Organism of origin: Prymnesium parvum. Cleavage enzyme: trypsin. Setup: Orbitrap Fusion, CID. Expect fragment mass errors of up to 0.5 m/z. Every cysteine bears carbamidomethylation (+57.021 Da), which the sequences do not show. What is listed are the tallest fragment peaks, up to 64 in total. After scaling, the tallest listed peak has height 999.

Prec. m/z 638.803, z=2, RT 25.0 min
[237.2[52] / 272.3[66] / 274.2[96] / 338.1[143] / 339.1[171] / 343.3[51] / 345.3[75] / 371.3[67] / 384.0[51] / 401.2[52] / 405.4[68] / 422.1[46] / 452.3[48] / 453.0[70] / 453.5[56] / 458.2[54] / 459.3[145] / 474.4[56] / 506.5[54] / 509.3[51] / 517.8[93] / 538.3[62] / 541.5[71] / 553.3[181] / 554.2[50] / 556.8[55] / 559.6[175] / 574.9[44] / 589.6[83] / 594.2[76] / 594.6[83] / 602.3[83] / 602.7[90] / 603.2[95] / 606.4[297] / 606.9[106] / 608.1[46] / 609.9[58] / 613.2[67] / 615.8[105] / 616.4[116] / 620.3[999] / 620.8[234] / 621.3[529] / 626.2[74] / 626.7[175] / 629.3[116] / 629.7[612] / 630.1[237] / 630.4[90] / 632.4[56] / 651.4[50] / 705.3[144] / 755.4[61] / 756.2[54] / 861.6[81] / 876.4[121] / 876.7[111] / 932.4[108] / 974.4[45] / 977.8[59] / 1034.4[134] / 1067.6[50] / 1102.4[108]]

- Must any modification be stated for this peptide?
  Yes - oxidation on M9.

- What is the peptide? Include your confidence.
  GNAGTGNVM(ox)NAVR 99%

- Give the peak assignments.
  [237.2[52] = ? / 272.3[66] = ? / 274.2[96] = y(2) / 338.1[143] = ? / 339.1[171] = ? / 343.3[51] = ? / 345.3[75] = y(3) / 371.3[67] = ? / 384.0[51] = ? / 401.2[52] = b(5) / 405.4[68] = ? / 422.1[46] = ? / 452.3[48] = ? / 453.0[70] = ? / 453.5[56] = ? / 458.2[54] = b(6) / 459.3[145] = y(4) / 474.4[56] = ? / 506.5[54] = ? / 509.3[51] = ? / 517.8[93] = y(10)(2+) / 538.3[62] = ? / 541.5[71] = ? / 553.3[181] = y(11)(2+) / 554.2[50] = ? / 556.8[55] = ? / 559.6[175] = ? / 574.9[44] = ? / 589.6[83] = ? / 594.2[76] = ? / 594.6[83] = ? / 602.3[83] = ? / 602.7[90] = ? / 603.2[95] = ? / 606.4[297] = y(5) / 606.9[106] = ? / 608.1[46] = ? / 609.9[58] = ? / 613.2[67] = ? / 615.8[105] = ? / 616.4[116] = ? / 620.3[999] = ? / 620.8[234] = ? / 621.3[529] = ? / 626.2[74] = ? / 626.7[175] = ? / 629.3[116] = ? / 629.7[612] = precursor-H2O(2+) / 630.1[237] = ? / 630.4[90] = ? / 632.4[56] = ? / 651.4[50] = ? / 705.3[144] = y(6) / 755.4[61] = ? / 756.2[54] = ? / 861.6[81] = ? / 876.4[121] = y(8) / 876.7[111] = ? / 932.4[108] = b(10) / 974.4[45] = ? / 977.8[59] = ? / 1034.4[134] = y(10) / 1067.6[50] = ? / 1102.4[108] = b(12)]

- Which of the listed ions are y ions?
  y2, y3, y4, y5, y6, y8, y10 and y11.

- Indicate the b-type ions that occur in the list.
  b5, b6, b10 and b12.

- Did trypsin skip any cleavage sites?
  No.

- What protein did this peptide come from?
  pyridoxal 5'-phosphate synthase (glutamine hydrolyzing) (AB1Y20_006409, A0AB34J3V0), residues 417 to 429.